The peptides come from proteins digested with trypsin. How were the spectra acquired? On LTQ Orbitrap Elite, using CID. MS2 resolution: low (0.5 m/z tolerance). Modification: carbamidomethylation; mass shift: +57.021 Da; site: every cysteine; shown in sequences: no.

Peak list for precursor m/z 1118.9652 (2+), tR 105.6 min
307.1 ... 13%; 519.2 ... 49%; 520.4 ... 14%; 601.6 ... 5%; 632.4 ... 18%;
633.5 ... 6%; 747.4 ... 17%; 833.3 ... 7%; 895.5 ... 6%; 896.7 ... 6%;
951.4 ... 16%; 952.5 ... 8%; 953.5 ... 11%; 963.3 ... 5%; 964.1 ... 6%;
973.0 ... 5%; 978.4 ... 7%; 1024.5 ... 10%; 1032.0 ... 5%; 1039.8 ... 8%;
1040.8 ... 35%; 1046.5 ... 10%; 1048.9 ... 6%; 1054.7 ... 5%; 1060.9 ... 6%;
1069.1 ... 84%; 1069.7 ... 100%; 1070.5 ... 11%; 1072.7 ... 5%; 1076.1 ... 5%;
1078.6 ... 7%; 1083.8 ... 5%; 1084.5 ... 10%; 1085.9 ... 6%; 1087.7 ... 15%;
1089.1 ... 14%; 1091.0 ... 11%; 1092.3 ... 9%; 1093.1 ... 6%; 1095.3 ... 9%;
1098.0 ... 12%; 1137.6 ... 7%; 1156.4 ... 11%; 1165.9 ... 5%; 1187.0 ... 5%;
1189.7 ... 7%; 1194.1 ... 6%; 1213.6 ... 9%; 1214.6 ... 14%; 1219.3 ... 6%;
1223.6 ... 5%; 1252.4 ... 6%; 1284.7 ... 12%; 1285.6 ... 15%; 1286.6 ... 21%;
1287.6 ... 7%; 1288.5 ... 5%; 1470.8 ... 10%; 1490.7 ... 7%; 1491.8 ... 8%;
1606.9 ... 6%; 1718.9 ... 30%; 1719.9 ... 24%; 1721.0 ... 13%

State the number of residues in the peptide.
A total of 21 residues.

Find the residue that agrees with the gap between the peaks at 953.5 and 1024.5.
The difference is 71.0, which corresponds to alanine (A), residue mass 71.0.

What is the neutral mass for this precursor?
By the relation M = (m/z − 1.00728) × 2, M is 2235.916 Da.

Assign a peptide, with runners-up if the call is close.
[Carbamyl]-GGPGGGPDEWADFGFDLPDCK
Confidence: strong, 85%

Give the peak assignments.
307.1 (y(2)), 519.2 (y(4)), 632.4 (y(5)), 633.5 (y(5) 13C), 747.4 (y(6)), 951.4 (y(8)), 952.5 (y(8) 13C), 953.5 (b(10)), 1024.5 (b(11)), 1040.8 (y(19)++), 1069.1 (y(20)++), 1213.6 (y(10)), 1284.7 (y(11)), 1286.6 (b(13)), 1287.6 (b(13) 13C), 1470.8 (y(12)), 1490.7 (b(15)), 1718.9 (b(17)), 1719.9 (b(17) 13C)

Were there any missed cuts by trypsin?
Missed sites: 0.

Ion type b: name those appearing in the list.
b10, b11, b13, b15 and b17.

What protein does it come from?
Tumor protein p73 (TP73, O15350), residues 600 to 620.